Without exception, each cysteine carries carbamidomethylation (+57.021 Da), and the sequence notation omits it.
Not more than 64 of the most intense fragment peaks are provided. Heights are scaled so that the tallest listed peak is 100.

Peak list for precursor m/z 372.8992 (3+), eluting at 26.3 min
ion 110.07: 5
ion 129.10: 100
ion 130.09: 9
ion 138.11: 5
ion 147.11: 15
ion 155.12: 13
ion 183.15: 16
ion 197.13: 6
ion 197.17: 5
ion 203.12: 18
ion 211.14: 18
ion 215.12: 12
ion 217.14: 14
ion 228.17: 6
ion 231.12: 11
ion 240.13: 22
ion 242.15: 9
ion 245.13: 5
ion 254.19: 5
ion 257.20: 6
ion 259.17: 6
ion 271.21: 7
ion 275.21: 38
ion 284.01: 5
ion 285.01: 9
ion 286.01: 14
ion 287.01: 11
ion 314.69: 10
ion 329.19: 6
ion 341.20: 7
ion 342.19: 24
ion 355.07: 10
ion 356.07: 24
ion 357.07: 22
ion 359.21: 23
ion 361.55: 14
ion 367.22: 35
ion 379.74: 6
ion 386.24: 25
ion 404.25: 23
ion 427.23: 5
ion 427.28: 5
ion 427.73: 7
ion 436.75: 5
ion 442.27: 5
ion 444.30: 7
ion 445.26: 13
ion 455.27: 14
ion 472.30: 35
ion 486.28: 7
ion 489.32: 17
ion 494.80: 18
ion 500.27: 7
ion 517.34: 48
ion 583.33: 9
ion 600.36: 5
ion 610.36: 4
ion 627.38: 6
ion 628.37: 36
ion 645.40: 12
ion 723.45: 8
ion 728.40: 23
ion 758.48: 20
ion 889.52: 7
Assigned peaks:
  147.11 y1+ +K
  275.21 y2+ +K
  138.11 y2++
  404.25 y3+ +E
  517.34 y4+ +L
  259.17 y4++
  645.40 y5+ +Q
  758.48 y6+ +L
  379.74 y6++
  889.52 y7+ +M
  445.26 y7++
  494.80 y8++ +V
  228.17 b2+ +KV
  359.21 b3+ +M
  472.30 b4+ +L
  600.36 b5+ +Q
  129.10 y1-H2O+
  130.09 y1-NH3+
  257.20 y2-H2O+
  386.24 y3-H2O+
  627.38 y5-H2O+
  628.37 y5-NH3+
  314.69 y5-NH3++
  436.75 y7-NH3++
  486.28 y8-NH3++
  211.14 b2-NH3+
  341.20 b3-H2O+
  342.19 b3-NH3+
  455.27 b4-NH3+
  583.33 b5-NH3+
  444.30 a4+
  367.22 precursor-NH3+++
  203.12 int. VM-CO
  217.14 int. ML-CO
  231.12 int. VM
  242.15 int. LQ
  245.13 int. ML
Possible sequences:
1. KVMLQLEKK (99%)
Modified residues: none
Elemental formula: C50H93N13O13S
Calculated monoisotopic mass: 1115.6737 Da
Precursor error: +1.9 ppm
Explained intensity: 69%
Cleavages seen: 8 of 8
Order taken from the database: none

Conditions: The sample was prepared from Homo sapiens. enzyme=trypsin. Fragmentation type: HCD.